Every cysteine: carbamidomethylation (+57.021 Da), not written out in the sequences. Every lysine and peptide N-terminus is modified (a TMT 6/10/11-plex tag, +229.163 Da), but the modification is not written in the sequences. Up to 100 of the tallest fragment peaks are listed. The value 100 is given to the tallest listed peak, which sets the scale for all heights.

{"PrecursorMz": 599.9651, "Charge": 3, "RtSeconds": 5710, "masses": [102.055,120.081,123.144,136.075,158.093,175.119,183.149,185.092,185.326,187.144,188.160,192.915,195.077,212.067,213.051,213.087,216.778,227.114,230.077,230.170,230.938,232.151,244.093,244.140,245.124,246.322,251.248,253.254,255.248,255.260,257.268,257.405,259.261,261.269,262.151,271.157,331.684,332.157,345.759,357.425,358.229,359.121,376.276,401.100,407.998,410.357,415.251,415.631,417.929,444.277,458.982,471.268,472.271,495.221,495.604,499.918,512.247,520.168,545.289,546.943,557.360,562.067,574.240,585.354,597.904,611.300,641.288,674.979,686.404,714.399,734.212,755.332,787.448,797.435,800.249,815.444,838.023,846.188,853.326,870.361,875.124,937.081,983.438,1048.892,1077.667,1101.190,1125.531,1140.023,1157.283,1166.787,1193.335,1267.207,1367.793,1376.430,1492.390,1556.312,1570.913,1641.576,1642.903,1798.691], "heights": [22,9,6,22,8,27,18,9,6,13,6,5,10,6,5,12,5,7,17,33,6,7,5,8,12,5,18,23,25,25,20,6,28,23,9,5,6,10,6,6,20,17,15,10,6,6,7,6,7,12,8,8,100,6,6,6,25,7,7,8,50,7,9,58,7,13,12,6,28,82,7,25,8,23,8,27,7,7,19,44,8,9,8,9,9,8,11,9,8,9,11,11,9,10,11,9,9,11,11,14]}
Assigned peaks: y1 +R at 175.119, y2 +S at 262.151, y4 +YS at 512.247, y5 +E at 641.288, y6 +N at 755.332, y7 +D at 870.361, y8 +I at 983.438, b1 +Q at 358.229, b2 +G at 415.251, b3 +G at 472.271, b4 +I at 585.354, b5 +E at 714.399, b6 +T at 815.444, y1-17 at 158.093, y2-18 at 244.140, y2-17 at 245.124, y3-17 at 332.157, y4-17 at 495.221, y7-17 at 853.326, b6-18 at 797.435, a3 at 444.277, a4 at 557.360, a5 at 686.404, a6 at 787.448, int(DNE) at 359.121, Imm-E at 102.055, Imm-Y at 136.075, tag ion at 230.170
Assignment: QGGIETIDNEYSSR
Probability: 99%
Mods: only the fixed ones | Molecular formula: C72[13C]4H121N20[15N]O29 | Mass error: -0.5 ppm | Intensity explained: 51% | Bond coverage: 12 of 13 | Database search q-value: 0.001 | Observed mass: 1796.873 Da

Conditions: Species: Mytilus galloprovincialis. The sample: material: oocytes; multiplexed conditions: seawater control, DMSO 1.5 M, ethylene glycol 1.5 M, each cryoprotectant with flash freezing or monitored slow freezing; fraction: 1. Enzymatic digestion was performed using trypsin. The mass spectrometer used for acquisition was LTQ Orbitrap Elite.